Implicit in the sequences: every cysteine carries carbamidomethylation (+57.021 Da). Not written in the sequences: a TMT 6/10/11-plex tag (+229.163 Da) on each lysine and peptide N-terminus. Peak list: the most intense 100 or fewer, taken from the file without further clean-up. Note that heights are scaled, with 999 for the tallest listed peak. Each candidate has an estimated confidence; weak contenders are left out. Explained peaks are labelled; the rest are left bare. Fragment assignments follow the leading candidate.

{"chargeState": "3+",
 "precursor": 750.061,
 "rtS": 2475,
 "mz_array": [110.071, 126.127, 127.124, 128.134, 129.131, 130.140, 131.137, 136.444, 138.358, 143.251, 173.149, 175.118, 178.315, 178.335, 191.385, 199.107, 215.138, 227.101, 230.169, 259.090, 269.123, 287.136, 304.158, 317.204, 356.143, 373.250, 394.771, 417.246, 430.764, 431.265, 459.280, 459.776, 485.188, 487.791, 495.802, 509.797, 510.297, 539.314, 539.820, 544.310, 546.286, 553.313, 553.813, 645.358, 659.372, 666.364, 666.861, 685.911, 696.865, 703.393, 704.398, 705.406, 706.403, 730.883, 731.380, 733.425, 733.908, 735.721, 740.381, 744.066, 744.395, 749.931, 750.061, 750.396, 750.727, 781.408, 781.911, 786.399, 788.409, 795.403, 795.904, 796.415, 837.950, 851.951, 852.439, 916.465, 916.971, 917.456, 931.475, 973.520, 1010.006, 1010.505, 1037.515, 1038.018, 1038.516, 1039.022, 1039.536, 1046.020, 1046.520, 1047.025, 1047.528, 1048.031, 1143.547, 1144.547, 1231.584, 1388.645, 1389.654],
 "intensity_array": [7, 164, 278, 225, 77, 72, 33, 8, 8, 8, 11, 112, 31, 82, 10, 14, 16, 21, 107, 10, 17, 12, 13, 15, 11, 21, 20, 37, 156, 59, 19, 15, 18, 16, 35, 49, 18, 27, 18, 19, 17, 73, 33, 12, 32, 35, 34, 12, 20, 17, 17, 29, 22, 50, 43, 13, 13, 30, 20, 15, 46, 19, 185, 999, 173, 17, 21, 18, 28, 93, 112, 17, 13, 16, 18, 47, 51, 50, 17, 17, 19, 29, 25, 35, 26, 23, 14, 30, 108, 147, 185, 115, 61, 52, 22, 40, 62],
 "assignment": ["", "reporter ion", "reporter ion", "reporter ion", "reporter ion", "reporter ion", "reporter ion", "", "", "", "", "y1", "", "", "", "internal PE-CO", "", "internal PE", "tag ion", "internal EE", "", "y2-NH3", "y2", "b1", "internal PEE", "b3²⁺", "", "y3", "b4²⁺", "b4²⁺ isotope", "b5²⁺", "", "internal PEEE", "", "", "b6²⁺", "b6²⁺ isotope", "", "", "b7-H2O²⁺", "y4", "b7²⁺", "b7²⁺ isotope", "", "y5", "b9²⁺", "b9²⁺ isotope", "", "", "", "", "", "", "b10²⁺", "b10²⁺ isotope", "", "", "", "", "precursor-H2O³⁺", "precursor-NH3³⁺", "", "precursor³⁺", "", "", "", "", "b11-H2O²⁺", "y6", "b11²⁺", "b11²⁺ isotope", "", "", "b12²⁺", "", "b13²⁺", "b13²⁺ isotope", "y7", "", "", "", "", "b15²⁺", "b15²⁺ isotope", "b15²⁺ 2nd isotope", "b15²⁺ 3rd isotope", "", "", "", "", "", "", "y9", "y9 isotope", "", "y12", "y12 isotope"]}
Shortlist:
1) SAKDGTSPEEEIEIER (very strong)
Modified residues: only the fixed ones
Share of listed intensity explained: 53%
Cleavages seen: 13 of 15
Protein's organism: Homo sapiens

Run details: Taxon: Homo sapiens. The study tests whether reduced nicotinamide mononucleotide (NMNH) raises NAD+ and NADH more strongly than NMN and how it affects glycolysis, the TCA cycle and cell growth. Proteomics of human cultured cells treated with NMNH or control used TMT sixplex labelling, so each run holds a mix of conditions, apparently split into HPLC fractions. Proteolysis: trypsin. The peptide ions were fragmented by HCD; the mass spectrometer was Orbitrap Fusion Lumos.